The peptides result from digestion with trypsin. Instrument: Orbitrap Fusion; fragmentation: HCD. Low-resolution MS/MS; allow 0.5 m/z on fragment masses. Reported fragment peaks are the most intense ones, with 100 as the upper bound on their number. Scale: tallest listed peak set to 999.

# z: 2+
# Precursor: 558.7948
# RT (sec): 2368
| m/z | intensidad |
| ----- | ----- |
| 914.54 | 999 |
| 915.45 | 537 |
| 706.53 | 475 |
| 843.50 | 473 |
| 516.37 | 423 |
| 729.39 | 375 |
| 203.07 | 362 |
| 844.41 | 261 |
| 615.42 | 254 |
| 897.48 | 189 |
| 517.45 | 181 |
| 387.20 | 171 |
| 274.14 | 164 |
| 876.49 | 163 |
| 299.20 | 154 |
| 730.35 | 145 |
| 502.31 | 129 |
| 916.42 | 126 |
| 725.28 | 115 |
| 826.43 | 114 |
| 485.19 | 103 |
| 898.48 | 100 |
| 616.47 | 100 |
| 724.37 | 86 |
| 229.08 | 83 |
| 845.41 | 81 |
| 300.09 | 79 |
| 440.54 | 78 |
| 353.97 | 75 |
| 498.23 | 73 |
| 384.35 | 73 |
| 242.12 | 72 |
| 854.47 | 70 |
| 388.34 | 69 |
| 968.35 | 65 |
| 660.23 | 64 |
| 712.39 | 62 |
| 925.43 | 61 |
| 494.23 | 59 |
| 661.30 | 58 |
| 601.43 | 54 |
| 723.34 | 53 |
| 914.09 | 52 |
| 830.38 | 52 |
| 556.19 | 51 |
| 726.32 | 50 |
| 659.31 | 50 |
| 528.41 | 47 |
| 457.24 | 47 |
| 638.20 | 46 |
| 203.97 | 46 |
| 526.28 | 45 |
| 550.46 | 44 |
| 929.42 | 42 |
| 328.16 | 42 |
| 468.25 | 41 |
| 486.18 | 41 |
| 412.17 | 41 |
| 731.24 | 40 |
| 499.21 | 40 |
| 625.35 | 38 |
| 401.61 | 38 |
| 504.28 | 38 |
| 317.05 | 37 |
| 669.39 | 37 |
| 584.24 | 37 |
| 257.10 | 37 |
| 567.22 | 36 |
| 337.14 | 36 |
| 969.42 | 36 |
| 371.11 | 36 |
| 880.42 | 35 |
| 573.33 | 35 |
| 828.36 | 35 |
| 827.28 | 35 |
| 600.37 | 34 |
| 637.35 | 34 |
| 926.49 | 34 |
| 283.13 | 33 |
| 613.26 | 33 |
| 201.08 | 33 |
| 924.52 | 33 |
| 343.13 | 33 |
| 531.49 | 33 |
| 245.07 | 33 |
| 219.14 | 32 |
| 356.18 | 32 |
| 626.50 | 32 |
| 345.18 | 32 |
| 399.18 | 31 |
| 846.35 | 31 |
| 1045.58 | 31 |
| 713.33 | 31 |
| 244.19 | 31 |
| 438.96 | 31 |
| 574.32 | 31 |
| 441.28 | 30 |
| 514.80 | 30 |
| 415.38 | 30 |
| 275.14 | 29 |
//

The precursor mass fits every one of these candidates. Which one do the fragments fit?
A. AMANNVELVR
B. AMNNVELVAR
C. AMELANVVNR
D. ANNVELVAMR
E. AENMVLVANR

A fits best. How many b and y ions does each candidate match? 12 for A, 6 for B, 9 for C, 4 for D and 5 for E.

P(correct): 0.99
Interpreted peaks: 203.07 b2 | 274.14 b3 or y2 | 299.20 y5-H2O++ | 371.11 b4-NH3 | 387.20 y3 | 485.19 b5-NH3 | 486.18 b5-NH3 isotope | 502.31 b5 | 516.37 y4 | 517.45 y4 isotope | 584.24 b6-NH3 | 615.42 y5 | 616.47 y5 isotope | 729.39 y6 | 730.35 b7 | 731.24 b7 isotope | 826.43 b8-NH3 or y7-NH3 | 843.50 y7 | 844.41 y7 isotope | 897.48 y8-NH3 | 898.48 y8-NH3 isotope | 914.54 y8 | 915.45 y8 isotope | 924.52 b9-H2O | 925.43 b9-NH3 | 926.49 b9-NH3 isotope | 1045.58 y9